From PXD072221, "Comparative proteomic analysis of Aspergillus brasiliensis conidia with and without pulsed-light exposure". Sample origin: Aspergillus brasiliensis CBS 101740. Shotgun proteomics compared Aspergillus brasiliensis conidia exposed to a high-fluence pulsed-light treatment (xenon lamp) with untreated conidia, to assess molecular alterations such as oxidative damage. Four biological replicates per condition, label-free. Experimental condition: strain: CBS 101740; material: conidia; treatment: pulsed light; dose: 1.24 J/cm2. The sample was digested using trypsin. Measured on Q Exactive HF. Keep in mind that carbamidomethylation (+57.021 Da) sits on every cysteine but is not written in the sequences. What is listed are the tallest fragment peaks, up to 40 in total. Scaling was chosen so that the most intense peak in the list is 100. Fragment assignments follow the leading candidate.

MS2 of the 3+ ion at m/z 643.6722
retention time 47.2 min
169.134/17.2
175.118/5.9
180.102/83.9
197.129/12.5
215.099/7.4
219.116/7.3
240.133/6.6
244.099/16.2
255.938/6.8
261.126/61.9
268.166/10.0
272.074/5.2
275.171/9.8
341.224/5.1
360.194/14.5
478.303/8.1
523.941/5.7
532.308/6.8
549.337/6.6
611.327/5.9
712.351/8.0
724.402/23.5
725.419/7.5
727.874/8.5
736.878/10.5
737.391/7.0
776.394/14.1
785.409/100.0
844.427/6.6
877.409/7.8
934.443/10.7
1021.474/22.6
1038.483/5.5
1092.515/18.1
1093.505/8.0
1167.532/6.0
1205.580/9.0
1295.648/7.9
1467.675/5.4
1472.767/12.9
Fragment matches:
197.129	b2-CH4SO+
261.126	b2+
268.166	internal PGL
275.171	y2+
360.194	b3+
478.303	internal PPGLL
523.941	y15+++
532.308	y4+
549.337	internal PPGLLA
611.327	b6+
724.402	b7+
727.874	y14-H2O++
736.878	y14++
776.394	y6+
785.409	y15++
877.409	y7+
934.443	y8+
1021.474	y9+
1092.515	y10+
1205.580	y11+
1472.767	y14+
Rank 1: LM(ox)VPPGLLASGTDEEKQK (confidence 99%)
Mods: oxidation on M2
Chemical formula: C83H141N21O29S
Error: +1.2 ppm
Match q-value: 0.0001
From protein: Peptidase M24 domain-containing protein (ASPBRDRAFT_210969, A0A1L9U6A5)
Organism: Aspergillus brasiliensis
Order taken from the database: L1-M2, P5-G6, D13-E14, E15-K16, Q17-K18